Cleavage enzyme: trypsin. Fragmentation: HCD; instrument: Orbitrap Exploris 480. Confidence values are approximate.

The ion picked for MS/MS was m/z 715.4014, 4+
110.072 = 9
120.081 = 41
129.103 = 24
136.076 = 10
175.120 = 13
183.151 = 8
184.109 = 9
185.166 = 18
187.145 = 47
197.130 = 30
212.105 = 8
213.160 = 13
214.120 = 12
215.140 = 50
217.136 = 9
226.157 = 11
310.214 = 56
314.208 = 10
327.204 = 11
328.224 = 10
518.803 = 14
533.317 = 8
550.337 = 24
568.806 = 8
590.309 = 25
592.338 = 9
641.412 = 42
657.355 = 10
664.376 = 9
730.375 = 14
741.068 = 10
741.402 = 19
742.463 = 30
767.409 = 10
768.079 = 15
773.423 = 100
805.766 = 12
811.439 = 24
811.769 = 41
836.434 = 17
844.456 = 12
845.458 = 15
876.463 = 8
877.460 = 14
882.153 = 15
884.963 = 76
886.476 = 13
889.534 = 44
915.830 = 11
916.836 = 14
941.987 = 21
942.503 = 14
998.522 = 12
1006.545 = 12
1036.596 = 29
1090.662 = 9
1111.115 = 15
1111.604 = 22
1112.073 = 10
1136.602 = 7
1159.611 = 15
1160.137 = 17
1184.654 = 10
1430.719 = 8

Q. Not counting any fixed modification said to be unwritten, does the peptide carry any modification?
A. Modifications to report: none.

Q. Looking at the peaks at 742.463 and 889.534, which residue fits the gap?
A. The difference is 147.071, which corresponds to phenylalanine (F), residue mass 147.068.

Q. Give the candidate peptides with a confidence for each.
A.
1) ITLVNPPKINPPFDEFFFTPKQLR | 99%

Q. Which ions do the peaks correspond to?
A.
175.120	y1
641.412	y5
742.463	y6
889.534	y7
1036.596	y8
518.803	y8++
592.338	y9++
836.434	y13++
884.963	y14++
590.309	y14+++
941.987	y15++
998.522	y16++
741.068	y18+++
773.423	y19+++
811.439	y20+++
844.456	y21+++
882.153	y22+++
915.830	y23+++
215.140	b2
328.224	b3
1090.662	b10
197.130	b2-H2O
310.214	b3-H2O
187.145	a2
184.109	internal NP-CO
185.166	internal LV-CO
212.105	internal NP
213.160	internal LV
214.120	internal VN
226.157	internal PK
314.208	internal TLV
327.204	internal LVN
550.337	internal PPKIN
120.081	Imm-F
741.402	y18+++ isotope
811.769	y20+++ isotope

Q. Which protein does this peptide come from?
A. sulfate adenylyltransferase (SAMN02745219_03055, A0A1M6L4S9, Desulfofundulus thermosubterraneus), residues 155 to 178.

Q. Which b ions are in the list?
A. b2, b3 and b10.

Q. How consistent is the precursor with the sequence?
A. Expected m/z 715.3955; deviation +8.2 ppm.